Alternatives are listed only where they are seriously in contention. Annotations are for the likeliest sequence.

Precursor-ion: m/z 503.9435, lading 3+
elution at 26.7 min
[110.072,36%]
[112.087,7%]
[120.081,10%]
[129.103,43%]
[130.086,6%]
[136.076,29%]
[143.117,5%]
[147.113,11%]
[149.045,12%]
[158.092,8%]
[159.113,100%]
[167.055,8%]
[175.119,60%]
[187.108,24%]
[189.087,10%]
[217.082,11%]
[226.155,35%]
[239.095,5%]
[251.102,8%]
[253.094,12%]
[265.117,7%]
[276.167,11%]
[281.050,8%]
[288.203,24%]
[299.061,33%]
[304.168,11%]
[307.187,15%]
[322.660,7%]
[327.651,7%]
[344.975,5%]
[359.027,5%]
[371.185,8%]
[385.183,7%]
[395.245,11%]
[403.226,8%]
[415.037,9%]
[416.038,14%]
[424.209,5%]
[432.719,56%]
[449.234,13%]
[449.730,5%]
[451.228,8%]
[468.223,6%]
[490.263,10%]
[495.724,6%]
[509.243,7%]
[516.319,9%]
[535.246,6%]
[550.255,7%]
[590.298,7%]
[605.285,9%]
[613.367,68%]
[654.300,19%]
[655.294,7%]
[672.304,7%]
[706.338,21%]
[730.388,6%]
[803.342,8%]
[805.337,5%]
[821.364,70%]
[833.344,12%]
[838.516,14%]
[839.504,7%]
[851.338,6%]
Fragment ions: 175.119 -> y1 +R, 403.226 -> y3 +ID, 516.319 -> y4 +L, 613.367 -> y5 +P, 307.187 -> y5++, 838.516 -> y7 +PK, 253.094 -> b2 +HD, 509.243 -> b4 +QK, 672.304 -> b5 +Y, 385.183 -> b6++ +P, 449.234 -> b7++ +K, 158.092 -> y1-NH3, 654.300 -> b5-H2O, 655.294 -> b5-NH3, 327.651 -> b5-H2O++, 110.072 -> immonium H, 112.087 -> immonium R-NH3, 136.076 -> immonium Y
Interpretation: HDQKYPKPLIDR, 99%
Calculated mass: 1508.8100 Da | Matched intensity: 32% | Backbone bonds with an ion: 8 of 11 | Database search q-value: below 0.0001 | Protein's organism: Ectocarpus siliculosus | Neutral mass: 1508.809 Da

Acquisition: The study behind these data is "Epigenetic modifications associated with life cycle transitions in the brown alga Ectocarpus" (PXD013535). Organism: Ectocarpus siliculosus. Sample details: strain: Ec32; material: histones from isolated nuclei; extract: acid-extracted histones, SDS-PAGE gel band, protease digest. Proteins were subjected to digestion with trypsin. The instrument was Q Exactive HF-X, and the fragmentation method was HCD.